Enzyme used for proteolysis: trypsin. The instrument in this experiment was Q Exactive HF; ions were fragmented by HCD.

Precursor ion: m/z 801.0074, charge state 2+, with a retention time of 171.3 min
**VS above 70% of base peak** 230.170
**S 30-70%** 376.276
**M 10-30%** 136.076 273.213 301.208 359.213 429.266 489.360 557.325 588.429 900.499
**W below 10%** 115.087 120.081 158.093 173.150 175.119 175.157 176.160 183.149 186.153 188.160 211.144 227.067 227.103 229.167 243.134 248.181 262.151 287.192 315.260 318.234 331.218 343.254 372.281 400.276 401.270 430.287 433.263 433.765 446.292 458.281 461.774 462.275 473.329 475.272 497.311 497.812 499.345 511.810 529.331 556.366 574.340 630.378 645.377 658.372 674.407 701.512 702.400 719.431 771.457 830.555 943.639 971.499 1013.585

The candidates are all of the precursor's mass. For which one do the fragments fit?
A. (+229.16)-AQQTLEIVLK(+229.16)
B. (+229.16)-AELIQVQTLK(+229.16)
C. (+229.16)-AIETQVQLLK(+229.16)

The answer is A, (+229.16)-AQQTLEIVLK(+229.16). Compare the matched b and y ions: 13 for A, 3 for B and 3 for C.

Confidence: 0.99
Explained peaks: y1 +K(+229.16) (376.276), y2 +L (489.360), y3 +V (588.429), y4 +I (701.512), y5 +E (830.555), y6 +L (943.639), b1 +(+229.16)-A (301.208), b2 +Q (429.266), b3 +Q (557.325), b4 +T (658.372), b5 +L (771.457), b6 +E (900.499), b7 +I (1013.585), a1 (273.213), a2 (401.270), a3 (529.331), a4 (630.378), whole tag (230.170)